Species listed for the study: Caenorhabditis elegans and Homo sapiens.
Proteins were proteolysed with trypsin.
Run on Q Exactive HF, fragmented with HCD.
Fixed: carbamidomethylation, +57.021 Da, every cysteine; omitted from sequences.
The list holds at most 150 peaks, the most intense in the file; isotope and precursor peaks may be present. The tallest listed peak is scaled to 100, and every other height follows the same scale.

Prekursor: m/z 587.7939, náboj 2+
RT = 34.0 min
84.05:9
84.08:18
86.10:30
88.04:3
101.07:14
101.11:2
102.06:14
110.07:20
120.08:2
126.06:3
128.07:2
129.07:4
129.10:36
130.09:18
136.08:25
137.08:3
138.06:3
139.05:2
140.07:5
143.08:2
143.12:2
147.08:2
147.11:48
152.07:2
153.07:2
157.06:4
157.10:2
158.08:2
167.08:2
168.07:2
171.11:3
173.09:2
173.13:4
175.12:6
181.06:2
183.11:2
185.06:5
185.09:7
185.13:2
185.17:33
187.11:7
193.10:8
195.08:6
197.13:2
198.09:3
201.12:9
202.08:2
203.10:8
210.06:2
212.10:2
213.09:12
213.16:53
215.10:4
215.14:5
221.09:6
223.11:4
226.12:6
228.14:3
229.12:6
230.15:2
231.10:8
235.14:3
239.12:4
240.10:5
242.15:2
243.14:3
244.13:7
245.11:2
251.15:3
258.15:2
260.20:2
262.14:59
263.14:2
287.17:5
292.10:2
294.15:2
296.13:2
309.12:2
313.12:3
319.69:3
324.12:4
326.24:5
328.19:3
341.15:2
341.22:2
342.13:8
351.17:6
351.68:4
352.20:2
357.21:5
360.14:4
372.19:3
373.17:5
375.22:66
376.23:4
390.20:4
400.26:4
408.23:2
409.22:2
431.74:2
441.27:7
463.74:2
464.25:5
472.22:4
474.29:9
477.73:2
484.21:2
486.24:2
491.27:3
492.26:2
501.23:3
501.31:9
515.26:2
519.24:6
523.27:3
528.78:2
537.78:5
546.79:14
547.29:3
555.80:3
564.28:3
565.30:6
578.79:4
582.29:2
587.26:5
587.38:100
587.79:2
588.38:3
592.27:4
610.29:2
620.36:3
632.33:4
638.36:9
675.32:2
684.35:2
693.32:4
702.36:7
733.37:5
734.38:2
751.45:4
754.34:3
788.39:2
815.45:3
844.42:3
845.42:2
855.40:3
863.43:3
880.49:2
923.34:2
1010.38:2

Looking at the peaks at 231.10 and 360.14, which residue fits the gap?
Gap of 129.04 observed, consistent with residue mass 129.04 for glutamate (E).

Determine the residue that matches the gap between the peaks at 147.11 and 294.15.
Subtraction gives 147.04, which matches the residue mass of methionine (M) with oxidation (147.04).

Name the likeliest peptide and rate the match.
ETELHTLGM[Oxidation]K
Certainty: confident

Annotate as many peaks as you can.
147.11 y1, 129.10 y1-H2O, 86.10 immonium L/I, 110.07 immonium H, 84.08 immonium K-NH3, 130.09 y1-NH3, 102.06 a1, 213.09 b2-H2O, 84.05 immonium E-H2O, 501.31 y5-CH4SO, 638.36 y6-CH4SO, 203.10 a2, 342.13 b3-H2O, 231.10 b2, 702.36 y6, 565.30 y5, 351.17 y3, 287.17 y3-CH4SO, 464.25 y4, 360.14 b3, 351.68 y6++, 400.26 y4-CH4SO, 592.27 b5-H2O, 376.23 y7-CH4SO++, 578.79 p-H2O++, 693.32 b6-H2O, 751.45 y7-CH4SO, 491.27 y9-CH4SO++, 319.69 y6-CH4SO++, 863.43 b8-H2O, 555.80 p-CH4SO++, 523.27 y9++, 815.45 y7, 294.15 y2, 408.23 y7++, 587.79 p++, 880.49 y8-CH4SO, 230.15 y2-CH4SO, 101.11 immonium K, 684.35 y6-H2O, 610.29 b5, 582.29 a5, 352.20 int. LHT, 463.74 y8-H2O++, 409.22 int. HTLG

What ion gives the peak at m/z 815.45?
The ion y7 accounts for m/z 815.45: the last 7 residues (LHTLGMK), charge 1+.